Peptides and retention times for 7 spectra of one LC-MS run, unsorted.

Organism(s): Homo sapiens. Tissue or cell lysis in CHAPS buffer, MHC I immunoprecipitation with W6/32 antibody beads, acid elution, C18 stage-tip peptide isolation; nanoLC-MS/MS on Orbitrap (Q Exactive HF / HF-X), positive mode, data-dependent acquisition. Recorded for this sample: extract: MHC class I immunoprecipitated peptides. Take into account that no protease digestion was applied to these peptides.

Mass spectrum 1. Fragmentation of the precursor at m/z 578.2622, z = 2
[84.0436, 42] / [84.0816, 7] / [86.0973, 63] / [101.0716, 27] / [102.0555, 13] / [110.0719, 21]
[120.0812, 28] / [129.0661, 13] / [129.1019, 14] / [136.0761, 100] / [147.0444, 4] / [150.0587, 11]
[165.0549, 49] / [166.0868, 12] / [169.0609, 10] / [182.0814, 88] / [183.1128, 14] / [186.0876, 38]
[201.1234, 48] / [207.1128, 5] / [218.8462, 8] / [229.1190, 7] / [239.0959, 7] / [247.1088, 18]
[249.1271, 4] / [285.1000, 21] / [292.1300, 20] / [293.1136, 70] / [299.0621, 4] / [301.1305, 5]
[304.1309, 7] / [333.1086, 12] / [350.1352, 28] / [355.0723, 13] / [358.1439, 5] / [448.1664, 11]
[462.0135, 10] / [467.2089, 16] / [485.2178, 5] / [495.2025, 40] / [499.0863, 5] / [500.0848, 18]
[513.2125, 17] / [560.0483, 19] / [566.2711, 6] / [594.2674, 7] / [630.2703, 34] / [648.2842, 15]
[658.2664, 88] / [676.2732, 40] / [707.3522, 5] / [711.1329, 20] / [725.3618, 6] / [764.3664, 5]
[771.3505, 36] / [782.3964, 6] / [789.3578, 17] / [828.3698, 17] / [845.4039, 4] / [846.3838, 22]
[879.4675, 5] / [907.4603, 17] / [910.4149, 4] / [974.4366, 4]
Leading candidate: EVM(ox)HYLGQY (prob. 99%)
Peaks accounted for: 84.0436 imm(E-H2O), 86.0973 imm(L/I), 101.0716 imm(Q), 102.0555 a1+, 110.0719 imm(H), 136.0761 imm(Y), 182.0814 y1+, 186.0876 int(GQ), 201.1234 a2+, 229.1190 b2+, 247.1088 int(VM(ox)), 285.1000 int(M(ox)H), 292.1300 y2-H2O+, 293.1136 y2-NH3+, 301.1305 int(HY), 350.1352 y3-NH3+, 358.1439 b3-H2O+, 448.1664 int(M(ox)HY), 485.2178 a4+, 495.2025 b4-H2O+, 513.2125 b4+, 648.2842 a5+, 658.2664 b5-H2O+, 676.2732 b5+, 725.3618 b6-CH4SO+, 771.3505 b6-H2O+, 789.3578 b6+, 828.3698 b7-H2O+, 846.3838 b7+, 974.4366 b8+
Recorded at 53.5 min

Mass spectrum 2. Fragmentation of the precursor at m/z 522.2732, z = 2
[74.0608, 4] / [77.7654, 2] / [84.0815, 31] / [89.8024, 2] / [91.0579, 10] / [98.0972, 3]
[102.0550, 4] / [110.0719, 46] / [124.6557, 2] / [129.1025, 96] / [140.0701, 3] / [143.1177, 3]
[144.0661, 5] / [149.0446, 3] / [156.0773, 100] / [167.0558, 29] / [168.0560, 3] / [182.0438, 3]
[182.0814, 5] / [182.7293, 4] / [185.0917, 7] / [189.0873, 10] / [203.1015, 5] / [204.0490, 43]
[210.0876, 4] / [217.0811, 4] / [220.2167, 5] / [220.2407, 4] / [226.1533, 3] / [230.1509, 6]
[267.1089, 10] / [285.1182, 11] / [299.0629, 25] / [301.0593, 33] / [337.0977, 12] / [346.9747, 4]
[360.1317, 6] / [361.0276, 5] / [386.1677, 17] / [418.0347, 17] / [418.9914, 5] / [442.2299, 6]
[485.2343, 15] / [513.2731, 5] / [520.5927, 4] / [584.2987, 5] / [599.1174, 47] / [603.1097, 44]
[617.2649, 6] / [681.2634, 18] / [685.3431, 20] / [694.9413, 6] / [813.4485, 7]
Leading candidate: ETKTVVTEH (prob. 99%)
Peaks accounted for: 74.0608 imm(T), 84.0815 imm(K-NH3), 102.0550 a1+, 110.0719 imm(H), 156.0773 y1+, 203.1015 a2+, 267.1089 y2-H2O+, 285.1182 y2+, 386.1677 y3+, 442.2299 b4-H2O+, 485.2343 y4+, 513.2731 precursor-H2O++, 584.2987 y5+, 685.3431 y6+, 813.4485 y7+
Recorded at 20.8 min

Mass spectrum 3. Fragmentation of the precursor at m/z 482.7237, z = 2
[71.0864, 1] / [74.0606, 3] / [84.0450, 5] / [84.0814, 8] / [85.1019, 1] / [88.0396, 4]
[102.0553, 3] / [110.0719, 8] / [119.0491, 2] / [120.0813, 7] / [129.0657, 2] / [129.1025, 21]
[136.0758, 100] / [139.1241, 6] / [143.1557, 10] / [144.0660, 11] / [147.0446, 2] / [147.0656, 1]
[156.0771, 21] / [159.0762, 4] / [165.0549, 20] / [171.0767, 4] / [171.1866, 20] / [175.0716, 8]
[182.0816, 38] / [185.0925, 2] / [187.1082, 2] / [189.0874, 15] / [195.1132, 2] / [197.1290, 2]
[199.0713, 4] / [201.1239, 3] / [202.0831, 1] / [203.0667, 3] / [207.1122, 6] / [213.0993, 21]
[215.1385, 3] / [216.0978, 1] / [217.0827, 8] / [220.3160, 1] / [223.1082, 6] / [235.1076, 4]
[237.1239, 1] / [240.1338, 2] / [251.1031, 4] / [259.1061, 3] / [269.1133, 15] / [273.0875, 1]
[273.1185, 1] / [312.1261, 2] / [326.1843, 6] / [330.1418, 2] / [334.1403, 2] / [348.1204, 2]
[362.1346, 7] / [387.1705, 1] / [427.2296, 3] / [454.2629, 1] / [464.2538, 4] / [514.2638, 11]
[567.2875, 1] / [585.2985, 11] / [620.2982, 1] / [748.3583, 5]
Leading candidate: DTYASTIGH (prob. 99%)
Peaks accounted for: 74.0606 imm(T), 88.0396 a1+, 110.0719 imm(H), 136.0758 imm(Y), 156.0771 y1+, 159.0762 int(AS), 189.0874 a2+, 197.1290 int(TI-H2O), 199.0713 b2-H2O+, 207.1122 int(YA-CO), 213.0993 y2+, 215.1385 int(TI), 217.0827 b2+, 235.1076 int(YA), 326.1843 y3+, 362.1346 b3-H2O+, 427.2296 y4+, 514.2638 y5+, 567.2875 y6-H2O+, 585.2985 y6+, 748.3583 y7+
Recorded at 39.1 min

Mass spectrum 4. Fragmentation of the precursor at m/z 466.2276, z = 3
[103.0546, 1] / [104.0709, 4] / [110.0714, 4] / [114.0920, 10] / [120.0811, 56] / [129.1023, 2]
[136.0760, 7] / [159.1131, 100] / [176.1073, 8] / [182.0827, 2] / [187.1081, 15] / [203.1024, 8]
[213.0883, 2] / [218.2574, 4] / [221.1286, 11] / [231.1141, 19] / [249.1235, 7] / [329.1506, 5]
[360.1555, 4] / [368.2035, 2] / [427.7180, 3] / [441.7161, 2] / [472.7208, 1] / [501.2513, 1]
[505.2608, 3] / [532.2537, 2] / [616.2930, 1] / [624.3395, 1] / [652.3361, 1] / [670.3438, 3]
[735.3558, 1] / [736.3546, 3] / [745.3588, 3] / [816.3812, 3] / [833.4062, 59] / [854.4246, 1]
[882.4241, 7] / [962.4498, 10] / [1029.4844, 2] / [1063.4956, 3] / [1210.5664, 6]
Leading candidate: SVFTEPNRHFY (prob. 99%)
Peaks accounted for: 110.0714 imm(H), 120.0811 imm(F), 136.0760 imm(Y), 159.1131 a2+, 182.0827 y1+, 187.1081 b2+, 221.1286 int(FT-CO), 231.1141 int(FT-H2O), 249.1235 int(FT), 329.1506 y2+, 368.2035 int(PNR), 472.7208 y7-H2O++, 505.2608 int(PNRH), 532.2537 y8++, 652.3361 int(PNRHF), 736.3546 y5+, 816.3812 y6-NH3+, 833.4062 y6+, 962.4498 y7+, 1063.4956 y8+, 1210.5664 y9+
Recorded at 58.2 min

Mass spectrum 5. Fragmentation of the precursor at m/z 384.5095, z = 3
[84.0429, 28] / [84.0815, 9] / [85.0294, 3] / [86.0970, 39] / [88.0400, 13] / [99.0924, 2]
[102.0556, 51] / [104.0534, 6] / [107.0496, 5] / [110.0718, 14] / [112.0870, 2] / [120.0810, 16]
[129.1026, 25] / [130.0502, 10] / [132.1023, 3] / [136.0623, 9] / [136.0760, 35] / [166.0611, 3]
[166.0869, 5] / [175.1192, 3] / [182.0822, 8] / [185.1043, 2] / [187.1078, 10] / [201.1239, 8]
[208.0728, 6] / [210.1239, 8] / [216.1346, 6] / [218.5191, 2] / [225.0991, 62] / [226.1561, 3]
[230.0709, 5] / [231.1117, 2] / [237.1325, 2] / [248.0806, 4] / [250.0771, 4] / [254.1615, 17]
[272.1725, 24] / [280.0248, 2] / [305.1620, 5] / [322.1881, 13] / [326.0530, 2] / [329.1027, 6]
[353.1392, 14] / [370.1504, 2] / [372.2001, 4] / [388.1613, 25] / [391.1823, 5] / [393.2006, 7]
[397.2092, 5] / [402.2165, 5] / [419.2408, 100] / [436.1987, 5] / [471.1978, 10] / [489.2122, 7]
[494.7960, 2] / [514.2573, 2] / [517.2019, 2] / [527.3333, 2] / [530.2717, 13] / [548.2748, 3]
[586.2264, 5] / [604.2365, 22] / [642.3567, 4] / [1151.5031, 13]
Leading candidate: SHYTDEPRF (prob. 99%)
Peaks accounted for: 88.0400 imm(D), 102.0556 imm(E), 110.0718 imm(H), 112.0870 imm(R-NH3), 120.0810 imm(F), 136.0760 imm(Y), 166.0869 y1+, 210.1239 y3++, 225.0991 b2+, 254.1615 int(PR), 305.1620 y2-NH3+, 322.1881 y2+, 370.1504 b3-H2O+, 388.1613 b3+, 402.2165 y3-NH3+, 419.2408 y3+, 471.1978 b4-H2O+, 489.2122 b4+, 517.2019 int(HYTD), 530.2717 y4-H2O+, 548.2748 y4+, 586.2264 b5-H2O+, 604.2365 b5+
Recorded at 43.0 min

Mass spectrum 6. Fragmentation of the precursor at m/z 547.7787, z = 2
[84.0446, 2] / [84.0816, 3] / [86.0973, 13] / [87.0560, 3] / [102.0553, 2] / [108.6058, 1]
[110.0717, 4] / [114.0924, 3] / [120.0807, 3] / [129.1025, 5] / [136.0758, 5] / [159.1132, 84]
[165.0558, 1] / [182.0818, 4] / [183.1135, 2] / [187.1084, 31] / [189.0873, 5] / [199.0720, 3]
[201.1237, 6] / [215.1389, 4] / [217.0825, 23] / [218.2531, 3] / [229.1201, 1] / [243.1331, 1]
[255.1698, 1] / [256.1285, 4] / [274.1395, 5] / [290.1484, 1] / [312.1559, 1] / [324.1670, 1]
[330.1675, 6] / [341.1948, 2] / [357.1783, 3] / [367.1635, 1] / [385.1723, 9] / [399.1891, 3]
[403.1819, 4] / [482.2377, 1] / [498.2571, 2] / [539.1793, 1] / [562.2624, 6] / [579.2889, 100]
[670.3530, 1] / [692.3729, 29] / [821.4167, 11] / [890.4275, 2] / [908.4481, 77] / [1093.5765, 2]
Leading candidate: SVSELPSRGY (prob. 99%)
Peaks accounted for: 84.0446 imm(E-H2O), 86.0973 imm(L/I), 102.0553 imm(E), 136.0758 imm(Y), 159.1132 a2+, 182.0818 y1+, 187.1084 b2+, 189.0873 int(SE-CO), 199.0720 int(SE-H2O), 215.1389 int(EL-CO), 217.0825 int(SE), 243.1331 int(EL), 256.1285 b3-H2O+, 274.1395 b3+, 290.1484 y5++, 312.1559 int(SEL-H2O), 330.1675 int(SEL), 341.1948 int(PSR), 385.1723 b4-H2O+, 403.1819 b4+, 482.2377 y4+, 498.2571 b5-H2O+, 562.2624 y5-NH3+, 579.2889 y5+, 692.3729 y6+, 821.4167 y7+, 908.4481 y8+
Recorded at 48.3 min

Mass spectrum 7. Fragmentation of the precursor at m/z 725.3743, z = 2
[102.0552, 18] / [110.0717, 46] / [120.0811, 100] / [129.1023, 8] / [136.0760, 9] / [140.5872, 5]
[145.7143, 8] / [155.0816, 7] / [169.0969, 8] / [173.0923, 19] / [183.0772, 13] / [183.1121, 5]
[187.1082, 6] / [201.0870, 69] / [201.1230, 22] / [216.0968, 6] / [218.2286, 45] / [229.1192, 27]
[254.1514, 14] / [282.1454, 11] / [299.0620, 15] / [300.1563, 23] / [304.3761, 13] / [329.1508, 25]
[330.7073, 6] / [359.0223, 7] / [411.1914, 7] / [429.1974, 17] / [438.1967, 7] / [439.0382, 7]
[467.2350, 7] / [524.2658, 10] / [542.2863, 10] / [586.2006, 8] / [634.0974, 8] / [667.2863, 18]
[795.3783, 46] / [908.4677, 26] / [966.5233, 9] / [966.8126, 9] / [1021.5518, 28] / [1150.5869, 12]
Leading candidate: EAVELLKSNHFY (prob. 99%)
Peaks accounted for: 102.0552 a1+, 110.0717 imm(H), 120.0811 imm(F), 136.0760 imm(Y), 173.0923 a2+, 183.0772 b2-H2O+, 201.0870 b2+, 201.1230 int(VE-CO), 229.1192 int(VE), 282.1454 b3-H2O+, 300.1563 b3+, 329.1508 y2+, 411.1914 b4-H2O+, 429.1974 b4+, 467.2350 int(KSNH), 524.2658 b5-H2O+, 542.2863 b5+, 667.2863 y5+, 795.3783 y6+, 908.4677 y7+, 966.5233 b9-H2O+, 1021.5518 y8+, 1150.5869 y9+
Recorded at 69.0 min